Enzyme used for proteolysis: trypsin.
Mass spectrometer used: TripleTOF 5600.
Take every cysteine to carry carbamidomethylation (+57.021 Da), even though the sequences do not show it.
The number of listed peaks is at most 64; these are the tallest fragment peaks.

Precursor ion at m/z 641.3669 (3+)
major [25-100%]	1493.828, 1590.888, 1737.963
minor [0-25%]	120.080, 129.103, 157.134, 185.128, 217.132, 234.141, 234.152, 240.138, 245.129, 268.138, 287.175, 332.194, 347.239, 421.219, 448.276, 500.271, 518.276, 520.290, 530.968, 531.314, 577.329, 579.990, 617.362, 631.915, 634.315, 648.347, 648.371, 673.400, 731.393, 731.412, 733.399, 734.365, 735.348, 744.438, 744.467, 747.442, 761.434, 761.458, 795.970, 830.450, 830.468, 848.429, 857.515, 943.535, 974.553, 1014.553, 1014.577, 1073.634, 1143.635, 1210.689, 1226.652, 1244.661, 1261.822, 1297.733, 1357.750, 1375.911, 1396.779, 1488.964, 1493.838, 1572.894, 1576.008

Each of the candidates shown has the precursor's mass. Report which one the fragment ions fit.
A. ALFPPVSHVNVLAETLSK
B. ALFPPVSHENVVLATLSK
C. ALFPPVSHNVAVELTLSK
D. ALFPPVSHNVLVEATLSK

A. b and y ions matched to peaks: 15 for A, 11 for B, 11 for C and 12 for D.

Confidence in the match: secure, 99%
Peak identities: [(234.141, "y2"), (448.276, "y4"), (577.329, "y5"), (648.347, "y6"), (761.434, "y7"), (974.553, "y9"), (1073.634, "y10"), (1210.689, "y11"), (1297.733, "y12"), (1396.779, "y13"), (1493.828, "y14"), (1590.888, "y15"), (530.968, "y15+++"), (1737.963, "y16"), (579.990, "y16+++"), (185.128, "b2"), (332.194, "b3"), (129.103, "y1-H2O"), (1572.894, "y15-H2O"), (1143.635, "b11-H2O"), (157.134, "a2"), (217.132, "int. FP-CO"), (245.129, "int. FP"), (421.219, "int. PVSH"), (518.276, "int. PPVSH"), (520.290, "int. PVSHV"), (120.080, "imm(F)")]